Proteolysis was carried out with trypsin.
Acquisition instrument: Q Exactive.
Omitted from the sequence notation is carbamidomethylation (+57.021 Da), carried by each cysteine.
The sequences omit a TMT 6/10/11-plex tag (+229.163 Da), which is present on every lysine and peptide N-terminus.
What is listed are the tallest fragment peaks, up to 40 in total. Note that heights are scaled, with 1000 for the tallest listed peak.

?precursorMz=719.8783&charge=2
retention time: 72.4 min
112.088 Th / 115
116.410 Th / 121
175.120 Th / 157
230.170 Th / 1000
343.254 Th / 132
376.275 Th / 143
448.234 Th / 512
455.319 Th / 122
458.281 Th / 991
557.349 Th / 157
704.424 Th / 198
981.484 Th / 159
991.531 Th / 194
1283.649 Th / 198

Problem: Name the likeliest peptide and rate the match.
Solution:
  LDVFTADLCR, 99%

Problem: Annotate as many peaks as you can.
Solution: 175.12: y1+, 448.23: y3+, 981.48: y8+, 343.25: b1+, 458.28: b2+, 557.35: b3+, 704.42: b4+, 991.53: b7+, 112.09: Imm-R-NH3, 230.17: tag ion

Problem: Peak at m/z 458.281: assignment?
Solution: Ion: b2+. m/z: 458.281. Corresponds to the first 2 residues (LD), charge 1+.

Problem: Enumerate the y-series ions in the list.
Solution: y1, y3 and y8.